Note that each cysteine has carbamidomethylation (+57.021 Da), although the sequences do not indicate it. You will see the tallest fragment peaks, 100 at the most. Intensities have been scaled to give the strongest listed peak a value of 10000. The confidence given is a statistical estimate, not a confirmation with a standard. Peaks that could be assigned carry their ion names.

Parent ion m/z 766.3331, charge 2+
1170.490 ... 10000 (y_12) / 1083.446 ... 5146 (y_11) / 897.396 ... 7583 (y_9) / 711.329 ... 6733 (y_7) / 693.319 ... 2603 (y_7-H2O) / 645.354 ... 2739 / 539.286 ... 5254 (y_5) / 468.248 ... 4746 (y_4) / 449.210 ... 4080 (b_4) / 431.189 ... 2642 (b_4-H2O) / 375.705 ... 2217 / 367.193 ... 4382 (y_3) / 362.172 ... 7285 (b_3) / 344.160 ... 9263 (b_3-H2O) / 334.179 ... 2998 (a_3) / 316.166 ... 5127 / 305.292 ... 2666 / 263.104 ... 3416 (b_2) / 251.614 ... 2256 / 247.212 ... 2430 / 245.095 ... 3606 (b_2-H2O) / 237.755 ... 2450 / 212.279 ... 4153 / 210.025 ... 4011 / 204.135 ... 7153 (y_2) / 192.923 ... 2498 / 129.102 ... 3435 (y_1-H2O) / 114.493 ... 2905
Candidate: [Formyl]-FSVSGEGEGDATYGK
Estimated confidence: 85%
Other possibilities: other, 15%
Formula: C65H94N16O27
Precursor mass error: +2.8 ppm
Explained intensity: 73%
Backbone bonds with an ion: 9 of 14
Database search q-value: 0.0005
Source protein: Green fluorescent protein (GFP, P42212)
Organism: Aequorea victoria
Neutral mass: 1530.652 Da
Order not shown by the fragments: F1-S2, G5-E6, G7-E8, G9-D10, G14-K15

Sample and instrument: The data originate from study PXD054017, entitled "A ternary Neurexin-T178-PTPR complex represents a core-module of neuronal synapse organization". The study's record names Mus musculus and Rattus norvegicus. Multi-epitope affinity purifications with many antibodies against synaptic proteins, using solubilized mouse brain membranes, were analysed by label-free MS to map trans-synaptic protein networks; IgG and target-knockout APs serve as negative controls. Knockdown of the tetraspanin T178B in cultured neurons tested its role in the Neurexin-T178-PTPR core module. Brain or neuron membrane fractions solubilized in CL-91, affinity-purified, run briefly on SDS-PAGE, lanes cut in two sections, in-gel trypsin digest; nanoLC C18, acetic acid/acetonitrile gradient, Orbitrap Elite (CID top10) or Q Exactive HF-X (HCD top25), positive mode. Recorded for this sample: genotype: T178B knockdown (shRNA); treatment: affinity purification with anti-PTPRS; method: Q Exactive HF-X, HCD top25. The digest was prepared with trypsin.